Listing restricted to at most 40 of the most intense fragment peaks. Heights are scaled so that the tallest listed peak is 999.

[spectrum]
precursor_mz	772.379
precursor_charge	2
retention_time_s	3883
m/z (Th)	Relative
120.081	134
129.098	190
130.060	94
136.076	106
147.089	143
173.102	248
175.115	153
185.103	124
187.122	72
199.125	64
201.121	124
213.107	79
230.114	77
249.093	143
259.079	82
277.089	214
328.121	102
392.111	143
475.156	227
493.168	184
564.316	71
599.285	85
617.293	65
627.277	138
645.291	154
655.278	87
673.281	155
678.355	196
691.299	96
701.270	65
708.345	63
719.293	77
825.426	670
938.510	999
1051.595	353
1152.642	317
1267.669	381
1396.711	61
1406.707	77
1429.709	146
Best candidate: M[Oxidation]EDTIIFNFIER (very high)
Molecular formula: C69H106N16O22S
Theoretical neutral mass: 1542.7388 Da
Backbone bonds with an ion: 8 of 11
Residues the ladder does not order: F9-R12
Labelled peaks:
564.32	y4
678.36	y5
825.43	y6
938.51	y7
1051.60	y8
1152.64	y9
1267.67	y10
1396.71	y11
277.09	b2
392.11	b3
249.09	a2
120.08	Imm-F

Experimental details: Digest: trypsin.